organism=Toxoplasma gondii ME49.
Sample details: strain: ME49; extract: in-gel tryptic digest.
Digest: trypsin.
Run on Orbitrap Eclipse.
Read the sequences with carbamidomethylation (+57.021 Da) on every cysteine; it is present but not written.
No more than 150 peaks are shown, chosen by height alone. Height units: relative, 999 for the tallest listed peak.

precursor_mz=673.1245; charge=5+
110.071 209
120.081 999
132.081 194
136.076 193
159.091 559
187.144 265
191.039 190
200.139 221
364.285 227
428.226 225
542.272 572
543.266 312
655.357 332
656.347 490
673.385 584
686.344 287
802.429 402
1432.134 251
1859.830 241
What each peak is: 428.226 (y4), 542.272 (y5), 655.357 (y6), 802.429 (y7), 110.071 (imm H), 120.081 (imm F), 136.076 (imm Y), 159.091 (imm W)
Interpretation: WTLPNWWYHYLM[Oxidation]HFPANTGGAFINSGHK, toss-up, 60%; alternatively something else, toss-up, 40%